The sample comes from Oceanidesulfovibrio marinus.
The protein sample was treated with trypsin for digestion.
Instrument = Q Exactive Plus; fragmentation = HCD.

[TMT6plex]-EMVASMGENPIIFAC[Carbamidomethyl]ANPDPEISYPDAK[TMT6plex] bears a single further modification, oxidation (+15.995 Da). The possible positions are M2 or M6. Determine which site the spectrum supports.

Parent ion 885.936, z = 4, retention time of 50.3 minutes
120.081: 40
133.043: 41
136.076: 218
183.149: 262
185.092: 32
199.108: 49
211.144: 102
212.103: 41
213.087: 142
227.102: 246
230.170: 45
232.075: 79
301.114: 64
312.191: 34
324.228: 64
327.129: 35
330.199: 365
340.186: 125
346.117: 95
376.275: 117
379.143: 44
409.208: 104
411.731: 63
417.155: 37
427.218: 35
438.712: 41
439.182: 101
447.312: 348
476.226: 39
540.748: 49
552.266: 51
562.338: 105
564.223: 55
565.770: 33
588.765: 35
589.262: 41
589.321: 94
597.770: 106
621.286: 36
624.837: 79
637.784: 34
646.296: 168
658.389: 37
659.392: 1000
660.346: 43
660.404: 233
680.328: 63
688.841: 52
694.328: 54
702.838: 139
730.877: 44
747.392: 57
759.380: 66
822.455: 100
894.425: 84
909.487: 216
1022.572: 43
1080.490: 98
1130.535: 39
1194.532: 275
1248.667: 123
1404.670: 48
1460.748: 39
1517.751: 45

Take b3 at 589.321 and b5 at 747.392: this evidence fits M6 and not M2. The location is M6: [TMT6plex]-EMVASM[Oxidation]GENPIIFAC[Carbamidomethyl]ANPDPEISYPDAK[TMT6plex].

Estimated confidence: 99%
Peak identities: y4 = 659.392; y4²⁺ = 330.199; y2 = 447.312; b9 = 1194.532; int(PI-CO) = 183.149; int(PE) = 227.102; imm Y = 136.076; y6 = 909.487; int(PD) = 213.087; int(PEI) = 340.186; y9 = 1248.667; y1 = 376.275; y3 = 562.338; int(PI) = 211.144; int(PDPE) = 439.182; y5 = 822.455; b8 = 1080.490; int(C[Carbamidomethyl]AN) = 346.117; b3 = 589.321; b6 = 894.425; int(AC[Carbamidomethyl]) = 232.075; y9²⁺ = 624.837; int(GEN) = 301.114; int(PII) = 324.228; y5²⁺ = 411.731; b5 = 747.392; int(PDPEI) = 552.266; int(PE-CO) = 199.108; b11 = 1404.670; intact tag = 230.170; b12 = 1517.751; y11²⁺ = 730.877; int(FAC[Carbamidomethyl]) = 379.143; y7 = 1022.572; imm C(cam) = 133.043; int(NP) = 212.103; imm F = 120.081; y11 = 1460.748; b9-CH4SO = 1130.535; int(AC[Carbamidomethyl]AN) = 417.155; int(PEIS) = 427.218; int(NPD) = 327.129; int(PD-CO) = 185.092